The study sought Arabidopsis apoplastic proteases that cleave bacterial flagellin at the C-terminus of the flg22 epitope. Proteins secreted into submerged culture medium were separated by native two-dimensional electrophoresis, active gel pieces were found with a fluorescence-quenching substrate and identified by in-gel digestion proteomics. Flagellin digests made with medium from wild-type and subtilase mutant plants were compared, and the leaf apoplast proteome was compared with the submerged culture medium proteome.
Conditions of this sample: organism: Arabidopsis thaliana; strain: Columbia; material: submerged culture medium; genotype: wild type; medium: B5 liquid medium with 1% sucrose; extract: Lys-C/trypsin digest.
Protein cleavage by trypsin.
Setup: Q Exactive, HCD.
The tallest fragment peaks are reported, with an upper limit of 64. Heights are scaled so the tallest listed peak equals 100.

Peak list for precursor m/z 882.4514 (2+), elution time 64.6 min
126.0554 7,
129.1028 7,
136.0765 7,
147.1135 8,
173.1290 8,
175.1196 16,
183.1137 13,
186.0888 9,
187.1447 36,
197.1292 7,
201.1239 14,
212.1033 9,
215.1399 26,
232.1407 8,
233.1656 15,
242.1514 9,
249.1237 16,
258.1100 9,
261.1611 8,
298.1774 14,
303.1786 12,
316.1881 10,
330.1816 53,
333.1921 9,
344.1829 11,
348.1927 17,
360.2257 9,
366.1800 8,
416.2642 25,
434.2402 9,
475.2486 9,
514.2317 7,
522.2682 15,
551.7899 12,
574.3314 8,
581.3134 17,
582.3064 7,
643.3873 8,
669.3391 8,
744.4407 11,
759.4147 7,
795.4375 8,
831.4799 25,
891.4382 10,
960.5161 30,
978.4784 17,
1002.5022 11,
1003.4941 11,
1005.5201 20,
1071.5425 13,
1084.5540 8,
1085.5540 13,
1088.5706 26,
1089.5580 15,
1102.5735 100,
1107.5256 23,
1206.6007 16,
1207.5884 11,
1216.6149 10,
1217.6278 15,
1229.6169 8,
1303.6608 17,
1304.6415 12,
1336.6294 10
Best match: VTFISNPPNNVFTWK (confidence 0.90)
Molecular formula: C84H122N20O22 | Intensity explained: 41% | Stretches of unproven order: V1-T2, P8-N10
Fragment assignments:
- y9, 1102.5735
- b3-18, 330.1816
- y8, 1005.5201
- y4, 581.3134
- b3, 348.1927
- y11, 1303.6608
- PPNNV internal, 522.2682
- y10 13C, 1217.6278
- b2, 201.1239
- y9-17, 1085.5540
- b2-18, 183.1137
- y9^2+, 551.7899
- y7-17, 891.4382
- y10, 1216.6149
- y2, 333.1921
- y3, 434.2402
- b10, 1084.5540
- y1, 147.1135
- PPNNVF internal, 669.3391
- a2, 173.1290
- b7, 759.4147
- y1-18, 129.1028